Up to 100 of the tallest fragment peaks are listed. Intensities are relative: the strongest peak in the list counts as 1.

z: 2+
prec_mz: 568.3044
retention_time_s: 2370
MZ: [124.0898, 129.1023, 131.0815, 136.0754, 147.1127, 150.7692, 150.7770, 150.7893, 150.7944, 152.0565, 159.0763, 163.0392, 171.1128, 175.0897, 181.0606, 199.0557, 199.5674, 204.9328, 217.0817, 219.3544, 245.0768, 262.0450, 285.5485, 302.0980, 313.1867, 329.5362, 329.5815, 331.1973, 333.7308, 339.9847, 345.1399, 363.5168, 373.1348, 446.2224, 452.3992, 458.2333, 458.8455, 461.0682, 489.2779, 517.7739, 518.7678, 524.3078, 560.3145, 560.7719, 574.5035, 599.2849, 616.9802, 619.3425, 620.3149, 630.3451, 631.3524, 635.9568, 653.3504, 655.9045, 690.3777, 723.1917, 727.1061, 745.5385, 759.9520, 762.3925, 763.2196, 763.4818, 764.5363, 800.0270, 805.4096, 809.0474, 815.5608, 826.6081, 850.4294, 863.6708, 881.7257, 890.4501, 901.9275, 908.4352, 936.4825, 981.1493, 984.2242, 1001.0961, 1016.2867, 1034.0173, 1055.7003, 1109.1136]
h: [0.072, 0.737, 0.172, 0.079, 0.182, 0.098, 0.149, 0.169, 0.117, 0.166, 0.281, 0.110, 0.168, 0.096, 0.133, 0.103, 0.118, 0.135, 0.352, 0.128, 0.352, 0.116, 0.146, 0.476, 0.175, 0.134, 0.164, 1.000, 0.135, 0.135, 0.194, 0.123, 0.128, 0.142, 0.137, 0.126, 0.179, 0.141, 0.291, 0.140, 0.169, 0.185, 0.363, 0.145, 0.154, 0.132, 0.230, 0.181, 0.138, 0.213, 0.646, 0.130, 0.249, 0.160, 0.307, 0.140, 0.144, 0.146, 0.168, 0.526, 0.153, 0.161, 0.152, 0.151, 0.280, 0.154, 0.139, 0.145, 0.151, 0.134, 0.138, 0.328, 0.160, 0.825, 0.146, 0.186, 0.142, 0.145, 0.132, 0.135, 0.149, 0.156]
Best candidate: VKDYLADPSK (99%)
Modified residues: none; Calculated mass: 1134.5921 Da; Matched intensity: 26%; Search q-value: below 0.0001; Protein match: 60S acidic ribosomal protein P0 (CHLRE_12g520500v5, A8J5Z0); Location: 273-282; Order taken from the database: D3-Y4, P8-S9
Ions assigned: y(1) (147.1127); y(3) (331.1973); y(4) (446.2224); y(6) (630.3451); y(8) (908.4352); y(9)++ (518.7678); b(5) (619.3425); b(6) (690.3777); b(7) (805.4096); y(1)-H2O (129.1023); y(3)-H2O (313.1867); Y immonium (136.0754)

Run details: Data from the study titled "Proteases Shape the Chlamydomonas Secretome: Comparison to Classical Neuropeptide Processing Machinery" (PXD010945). Derived from Chlamydomonas reinhardtii. The proteins were cleaved with trypsin. Instrument | Orbitrap Fusion.